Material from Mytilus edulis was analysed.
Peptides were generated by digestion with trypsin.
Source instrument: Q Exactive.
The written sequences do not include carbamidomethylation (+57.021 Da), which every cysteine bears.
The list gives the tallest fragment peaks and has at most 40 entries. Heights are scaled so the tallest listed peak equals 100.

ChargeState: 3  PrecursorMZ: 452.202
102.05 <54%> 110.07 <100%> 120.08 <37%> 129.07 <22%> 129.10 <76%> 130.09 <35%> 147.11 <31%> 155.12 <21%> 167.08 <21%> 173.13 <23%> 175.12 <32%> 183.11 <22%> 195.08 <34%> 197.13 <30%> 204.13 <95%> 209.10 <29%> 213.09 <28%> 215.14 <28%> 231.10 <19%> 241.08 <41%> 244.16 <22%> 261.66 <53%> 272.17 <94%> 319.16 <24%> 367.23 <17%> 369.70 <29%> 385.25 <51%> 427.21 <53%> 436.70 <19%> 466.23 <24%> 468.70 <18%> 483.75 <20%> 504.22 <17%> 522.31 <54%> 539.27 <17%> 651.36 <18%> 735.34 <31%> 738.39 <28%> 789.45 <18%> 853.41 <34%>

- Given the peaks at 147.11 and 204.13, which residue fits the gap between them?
  With a residue mass of 57.02, glycine (G) matches the gap of 57.02.

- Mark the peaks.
  110.07: imm(H)
120.08: imm(F)
129.10: y1-H2O
130.09: y1-NH3
147.11: y1
204.13: y2
319.16: y3
436.70: y7-CH4SO++
466.23: y4
468.70: y7++
504.22: y8++
735.34: y6-CH4SO

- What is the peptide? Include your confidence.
  M[Oxidation]TVAHM[Oxidation]WFDGK [99%]
Likely interfering peptide: EEELDSEHLPR, charge 3, m/z 451.88; its peaks: y1 175.12, y2 272.17, y3 385.25, y4 522.31, y5 651.36, y6 738.39, y7 853.41